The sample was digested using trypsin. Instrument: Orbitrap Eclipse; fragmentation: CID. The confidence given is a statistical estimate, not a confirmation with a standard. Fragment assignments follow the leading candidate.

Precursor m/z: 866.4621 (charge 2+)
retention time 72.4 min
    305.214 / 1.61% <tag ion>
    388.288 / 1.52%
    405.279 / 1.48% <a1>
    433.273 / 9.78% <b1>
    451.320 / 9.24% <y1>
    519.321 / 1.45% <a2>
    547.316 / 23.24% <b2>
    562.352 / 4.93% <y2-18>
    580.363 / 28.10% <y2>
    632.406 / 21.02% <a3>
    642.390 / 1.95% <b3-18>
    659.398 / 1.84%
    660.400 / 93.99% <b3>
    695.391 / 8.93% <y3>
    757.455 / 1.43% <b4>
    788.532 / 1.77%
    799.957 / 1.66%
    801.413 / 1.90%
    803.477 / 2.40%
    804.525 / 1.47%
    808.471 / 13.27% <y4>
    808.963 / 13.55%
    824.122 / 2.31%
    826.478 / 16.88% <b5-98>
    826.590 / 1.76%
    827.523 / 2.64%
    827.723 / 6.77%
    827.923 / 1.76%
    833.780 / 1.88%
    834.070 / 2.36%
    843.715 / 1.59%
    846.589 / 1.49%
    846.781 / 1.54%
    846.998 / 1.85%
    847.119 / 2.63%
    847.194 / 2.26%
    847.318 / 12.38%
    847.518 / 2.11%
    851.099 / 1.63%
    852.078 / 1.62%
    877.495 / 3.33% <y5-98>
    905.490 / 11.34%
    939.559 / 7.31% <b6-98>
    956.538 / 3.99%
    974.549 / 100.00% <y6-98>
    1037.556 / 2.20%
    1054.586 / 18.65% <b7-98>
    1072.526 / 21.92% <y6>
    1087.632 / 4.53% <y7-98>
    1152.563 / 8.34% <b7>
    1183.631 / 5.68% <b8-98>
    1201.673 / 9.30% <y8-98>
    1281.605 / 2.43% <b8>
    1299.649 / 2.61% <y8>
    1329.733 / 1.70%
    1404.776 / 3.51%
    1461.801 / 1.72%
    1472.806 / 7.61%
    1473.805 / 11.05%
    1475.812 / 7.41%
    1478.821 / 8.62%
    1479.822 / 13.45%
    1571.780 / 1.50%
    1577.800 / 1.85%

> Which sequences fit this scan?
[TMTpro]-QNIPS[Phospho]IDEK[TMTpro]
Confidence: 99%

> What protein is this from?
Uncharacterized protein (PF3D7_0307700, O97255), residues 1155 to 1163.

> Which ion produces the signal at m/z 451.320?
m/z 451.320, ion y1, the last residue (K), charge 1+.